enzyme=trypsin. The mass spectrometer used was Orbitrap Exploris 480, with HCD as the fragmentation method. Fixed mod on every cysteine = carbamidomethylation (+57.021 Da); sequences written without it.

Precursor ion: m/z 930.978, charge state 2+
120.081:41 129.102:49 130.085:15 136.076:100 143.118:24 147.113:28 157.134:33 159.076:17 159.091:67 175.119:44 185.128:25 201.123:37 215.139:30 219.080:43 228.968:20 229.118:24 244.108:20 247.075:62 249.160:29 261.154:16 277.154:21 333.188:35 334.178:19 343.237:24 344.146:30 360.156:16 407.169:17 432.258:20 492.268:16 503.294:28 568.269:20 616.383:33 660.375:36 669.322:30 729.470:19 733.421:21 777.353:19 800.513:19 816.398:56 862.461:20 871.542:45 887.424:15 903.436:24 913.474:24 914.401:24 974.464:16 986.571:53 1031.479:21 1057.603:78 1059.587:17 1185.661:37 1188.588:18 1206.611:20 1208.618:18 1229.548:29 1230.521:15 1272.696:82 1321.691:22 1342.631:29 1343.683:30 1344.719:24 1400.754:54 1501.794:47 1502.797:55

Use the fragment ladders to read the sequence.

Precursor m/z 930.978 at 2+ works out to 1859.941 Da neutral mass.

y ladder as read from the C-terminus, with water plus a proton (19.018) as the base:
y1 175.119: +156.101 = R
y3 333.188: +158.069 = a mass that would fit A + S, or G + T
y4 432.258: +99.070 = V
y5 503.294: +71.036 = A
y6 616.383: +113.089 = L/I
y7 729.470: +113.087 = L/I
y9 871.542: +142.072 = tentatively A + A
y10 986.571: +115.029 = D
y11 1057.603: +71.032 = A
y12 1185.661: +128.058 = Q
y13 1272.696: +87.035 = S
y ion 1400.754: +128.058 = a mass that would fit Q, or A + G
y ion 1501.794: +101.040 = T
From the final y ion to the whole peptide (MH+): 359.15 = a gap, left open

b ladder, starting at 1.007 for a proton, read from the N-terminus:
b2 247.075: +246.068 = a mass that would fit D + M
b3 360.156: +113.081 = L/I

That gives [gap 246.068]LT[gap 128.058]SQAD[gap 142.072]LLAV[gap 158.069]R; these steps do not settle the rest. L = Leu or Ile.

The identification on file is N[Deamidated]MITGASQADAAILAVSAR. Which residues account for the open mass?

246.068 = N[Deamidated]M (calculated 246.067)
128.058 = GA (calculated 128.059)
142.072 = AA (calculated 142.074)
158.069 = SA (calculated 158.069)
Whole peptide: calculated 1859.941 Da, measured 1859.941.

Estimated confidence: strong
Interpreted peaks:
m/z 175.119: y1+
m/z 333.188: y3+
m/z 432.258: y4+
m/z 503.294: y5+
m/z 616.383: y6+
m/z 729.470: y7+
m/z 871.542: y9+
m/z 986.571: y10+
m/z 1057.603: y11+
m/z 1185.661: y12+
m/z 1272.696: y13+
m/z 1400.754: y15+
m/z 1501.794: y16+
m/z 247.075: b2+
m/z 360.156: b3+
m/z 219.080: a2+
m/z 1502.797: y16+ iso1